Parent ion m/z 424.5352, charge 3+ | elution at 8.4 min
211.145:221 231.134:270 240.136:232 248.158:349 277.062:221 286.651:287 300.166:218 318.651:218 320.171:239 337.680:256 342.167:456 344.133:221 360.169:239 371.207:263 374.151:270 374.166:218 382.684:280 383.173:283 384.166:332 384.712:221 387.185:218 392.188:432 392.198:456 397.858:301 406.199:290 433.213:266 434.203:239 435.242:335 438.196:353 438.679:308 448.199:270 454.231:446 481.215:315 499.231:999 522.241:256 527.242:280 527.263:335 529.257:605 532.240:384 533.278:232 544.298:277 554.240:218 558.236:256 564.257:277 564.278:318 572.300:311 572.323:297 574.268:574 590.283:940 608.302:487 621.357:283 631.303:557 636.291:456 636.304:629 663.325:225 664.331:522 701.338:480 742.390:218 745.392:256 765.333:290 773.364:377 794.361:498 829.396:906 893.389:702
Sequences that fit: {"HTM(ox)LHEQMTK": "98%"}
Mods: oxidation on M3 | Formula: C52H86N16O17S2 | Calculated mass: 1270.5798 Da | Precursor error: +3.1 ppm | Matched intensity: 35% | Cleavages seen: 5 of 9 | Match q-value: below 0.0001 | Protein: Citrate synthase (gltA, Q57CZ1) | Protein positions: 111-120 | Taxon: Brucella abortus | Residues the ladder does not order: H1-L4, T9-K10
Assignments: 499.231 b4; 829.396 b7-CH4SO; 893.389 b7; 636.304 y5; 608.302 a5; 701.338 b6-CH4SO; 636.291 b5; 773.364 y6; 438.196 b7-H2O++; 248.158 y2; 481.215 b4-H2O; 438.679 b7-NH3++; 765.333 b6; 383.173 b6++; 231.134 y2-NH3; 318.651 b5++; 374.166 b6-H2O++; 387.185 y6++; 554.240 b9-H2O++

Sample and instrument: The sample was prepared from Brucella abortus. Conditions of this sample: material: cell lysate; extract: Strep-tag affinity pull-down of MpcA (MagStrep XT beads). Digested with trypsin. Note that the instrument was timsTOF Pro.